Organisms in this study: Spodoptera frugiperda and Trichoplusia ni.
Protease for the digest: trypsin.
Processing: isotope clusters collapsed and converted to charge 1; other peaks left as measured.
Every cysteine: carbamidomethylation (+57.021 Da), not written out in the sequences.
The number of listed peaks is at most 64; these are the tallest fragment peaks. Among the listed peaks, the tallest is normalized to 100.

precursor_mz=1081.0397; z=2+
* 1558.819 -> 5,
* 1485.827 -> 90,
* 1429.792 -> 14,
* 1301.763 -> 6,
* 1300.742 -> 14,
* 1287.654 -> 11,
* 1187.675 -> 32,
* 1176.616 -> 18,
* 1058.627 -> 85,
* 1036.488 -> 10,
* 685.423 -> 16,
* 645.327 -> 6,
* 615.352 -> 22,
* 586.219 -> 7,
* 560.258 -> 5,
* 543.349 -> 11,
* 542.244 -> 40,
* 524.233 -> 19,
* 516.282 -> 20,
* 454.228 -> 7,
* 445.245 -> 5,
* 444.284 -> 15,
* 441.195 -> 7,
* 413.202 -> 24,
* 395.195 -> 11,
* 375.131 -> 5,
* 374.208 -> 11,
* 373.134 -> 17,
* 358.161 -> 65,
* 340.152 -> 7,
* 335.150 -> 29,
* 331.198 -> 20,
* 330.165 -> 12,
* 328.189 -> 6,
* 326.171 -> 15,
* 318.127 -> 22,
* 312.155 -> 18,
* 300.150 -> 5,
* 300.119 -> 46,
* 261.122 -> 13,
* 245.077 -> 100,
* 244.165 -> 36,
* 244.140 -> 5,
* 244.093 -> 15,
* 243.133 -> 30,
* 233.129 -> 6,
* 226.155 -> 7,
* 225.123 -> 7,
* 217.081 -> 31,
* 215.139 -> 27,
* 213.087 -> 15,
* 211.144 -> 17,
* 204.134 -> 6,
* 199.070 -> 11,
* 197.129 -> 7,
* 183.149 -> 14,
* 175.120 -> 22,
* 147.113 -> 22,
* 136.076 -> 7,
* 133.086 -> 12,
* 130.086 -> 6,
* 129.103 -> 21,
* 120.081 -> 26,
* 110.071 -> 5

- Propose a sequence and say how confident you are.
  DELMNEELEPYIAAVLSPK [firm]

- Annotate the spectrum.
  147.113 [y1], 244.165 [y2], 331.198 [y3], 444.284 [y4], 543.349 [y5], 685.423 [y7], 1058.627 [y10], 1187.675 [y11], 1300.742 [y12], 1429.792 [y13], 1558.819 [y14], 245.077 [b2], 358.161 [b3], 129.103 [y1-H2O], 130.086 [y1-NH3], 226.155 [y2-H2O], 340.152 [b3-H2O], 586.219 [b5-NH3], 217.081 [a2], 330.165 [a3], 215.139 [internal EL-CO], 225.123 [internal EL-H2O], 233.129 [internal PY-CO], 243.133 [internal EL], 244.093 [internal NE], 261.122 [internal PY], 373.134 [internal NEE], 374.208 [internal PYI], 375.131 [internal MNE], 445.245 [internal PYIA], 516.282 [internal PYIAA], 615.352 [internal PYIAAV], 136.076 [imm Y]

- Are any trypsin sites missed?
  None present.

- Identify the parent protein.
  SFRICE_005843 (SFRICE_005843, A0A2H1W1N7, Spodoptera frugiperda), residues 322 to 340 (not unique: other genes encoding it, 1).

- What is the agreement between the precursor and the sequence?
  Taking 1081.0403 as the calculated m/z, the error equals -0.6 ppm.